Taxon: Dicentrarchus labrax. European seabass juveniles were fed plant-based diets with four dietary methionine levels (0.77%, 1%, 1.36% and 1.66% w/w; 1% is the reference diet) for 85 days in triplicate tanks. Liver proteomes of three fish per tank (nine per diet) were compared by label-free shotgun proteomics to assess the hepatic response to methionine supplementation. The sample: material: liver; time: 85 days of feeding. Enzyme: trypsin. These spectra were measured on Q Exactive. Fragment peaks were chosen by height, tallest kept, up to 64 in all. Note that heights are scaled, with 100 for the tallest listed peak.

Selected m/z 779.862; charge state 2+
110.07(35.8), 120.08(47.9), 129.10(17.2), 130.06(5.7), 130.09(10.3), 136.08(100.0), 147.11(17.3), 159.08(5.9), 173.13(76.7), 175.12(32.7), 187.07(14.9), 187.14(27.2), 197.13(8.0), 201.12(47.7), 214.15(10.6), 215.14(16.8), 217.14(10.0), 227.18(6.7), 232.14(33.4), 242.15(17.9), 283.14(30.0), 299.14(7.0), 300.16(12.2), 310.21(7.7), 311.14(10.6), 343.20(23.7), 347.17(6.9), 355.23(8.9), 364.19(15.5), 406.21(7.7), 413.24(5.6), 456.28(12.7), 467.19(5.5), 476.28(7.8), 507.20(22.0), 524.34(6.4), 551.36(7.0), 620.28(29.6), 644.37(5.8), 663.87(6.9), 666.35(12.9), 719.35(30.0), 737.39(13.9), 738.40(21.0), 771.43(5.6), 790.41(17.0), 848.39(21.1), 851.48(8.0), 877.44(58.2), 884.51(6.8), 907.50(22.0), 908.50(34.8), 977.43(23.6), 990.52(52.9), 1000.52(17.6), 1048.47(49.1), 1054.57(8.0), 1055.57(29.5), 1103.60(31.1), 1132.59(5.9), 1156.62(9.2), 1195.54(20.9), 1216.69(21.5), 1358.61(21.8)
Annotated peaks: 175.12 [y1 +R], 232.14 [y2 +G], 347.17 [y3 +D], 507.20 [y4 +C[Carbamidomethyl]], 620.28 [y5 +L], 719.35 [y6 +V], 848.39 [y7 +E], 977.43 [y8 +E], 1048.47 [y9 +A], 1195.54 [y10 +F], 1358.61 [y11 +Y], 201.12 [b2 +TV], 364.19 [b3 +Y], 173.13 [a2], 283.14 [int(YF-CO)], 311.14 [int(YF)], 120.08 [immonium F], 136.08 [immonium Y]
Top hit: TVYFAEEVLC[Carbamidomethyl]DGR - 99%
Intensity explained: 47%; From protein: Cysteine and glycine-rich protein 1 (csrp1a, A0A8P4K104); Protein positions: 15-27; Measured neutral mass: 1557.709 Da